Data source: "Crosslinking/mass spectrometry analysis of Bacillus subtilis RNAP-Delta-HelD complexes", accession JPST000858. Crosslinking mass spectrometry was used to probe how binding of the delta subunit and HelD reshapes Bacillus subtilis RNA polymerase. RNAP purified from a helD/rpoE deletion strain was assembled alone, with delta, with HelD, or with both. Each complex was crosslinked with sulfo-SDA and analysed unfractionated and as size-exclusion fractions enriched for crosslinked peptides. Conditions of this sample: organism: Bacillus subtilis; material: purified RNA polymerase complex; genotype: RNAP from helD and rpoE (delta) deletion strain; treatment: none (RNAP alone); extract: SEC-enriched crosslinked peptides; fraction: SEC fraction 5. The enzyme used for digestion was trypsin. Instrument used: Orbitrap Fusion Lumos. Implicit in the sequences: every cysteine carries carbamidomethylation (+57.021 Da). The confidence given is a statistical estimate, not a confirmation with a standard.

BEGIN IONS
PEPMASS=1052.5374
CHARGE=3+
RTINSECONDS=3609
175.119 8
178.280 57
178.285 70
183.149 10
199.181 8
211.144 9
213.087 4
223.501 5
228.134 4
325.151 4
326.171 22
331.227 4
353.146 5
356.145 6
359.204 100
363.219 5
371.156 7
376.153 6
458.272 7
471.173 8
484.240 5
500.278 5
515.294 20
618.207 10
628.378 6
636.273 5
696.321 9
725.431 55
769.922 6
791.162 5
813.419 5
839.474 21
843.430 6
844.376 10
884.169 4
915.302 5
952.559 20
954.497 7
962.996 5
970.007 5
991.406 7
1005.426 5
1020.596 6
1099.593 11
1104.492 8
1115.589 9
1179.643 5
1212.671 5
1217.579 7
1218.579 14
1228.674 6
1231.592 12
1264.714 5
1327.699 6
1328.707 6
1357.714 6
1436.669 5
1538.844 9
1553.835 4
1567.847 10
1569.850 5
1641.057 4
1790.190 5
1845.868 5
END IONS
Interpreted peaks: 175.119 (y1) | 326.171 (VPE internal) | 356.145 (PEE internal) | 359.204 (y3) | 363.219 (y7 2+) | 376.153 (DIM(ox) internal) | 458.272 (y4) | 471.173 (PEED internal) | 515.294 (y5) | 618.207 (PEEDM(ox) internal) | 628.378 (y6) | 725.431 (y7) | 839.474 (y8) | 952.559 (y9) | 1099.593 (y10) | 1212.671 (y11) | 1327.699 (y12) | 1328.707 (y12 13C)
Match: IVPEEDM(ox)SYLPDGRPIDIM(ox)LNPLGVPSR - highly likely, 90%
Formula: C138H223N35O45S2; Calculated monoisotopic mass: 3154.5679 Da; Precursor mass error: +7.1 ppm; Matched intensity: 44%; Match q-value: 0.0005; Stretches of unproven order: I1-I16, P26-S27